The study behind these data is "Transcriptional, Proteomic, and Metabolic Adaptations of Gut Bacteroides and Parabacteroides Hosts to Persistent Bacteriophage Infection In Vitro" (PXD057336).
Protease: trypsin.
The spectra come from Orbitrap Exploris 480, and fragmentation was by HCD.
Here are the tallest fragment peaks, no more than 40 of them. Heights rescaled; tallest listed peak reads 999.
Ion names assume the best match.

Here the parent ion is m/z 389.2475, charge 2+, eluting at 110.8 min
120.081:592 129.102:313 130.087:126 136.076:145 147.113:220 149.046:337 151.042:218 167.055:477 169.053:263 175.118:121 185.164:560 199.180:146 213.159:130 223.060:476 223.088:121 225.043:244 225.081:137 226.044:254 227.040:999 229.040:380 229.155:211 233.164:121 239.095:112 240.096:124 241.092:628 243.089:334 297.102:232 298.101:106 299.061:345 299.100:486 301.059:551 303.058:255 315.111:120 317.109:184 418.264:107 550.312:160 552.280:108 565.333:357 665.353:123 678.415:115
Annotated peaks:
ion	m/z
Imm-F	120.081
y1-H2O	129.102
y1-NH3	130.087
y1	147.113
a2	185.164
b2	213.159
y4	418.264
y5	565.333
y6	678.415
First choice: VLFVATK - 80%; VIFATVK - 15%
Measured neutral mass: 776.480 Da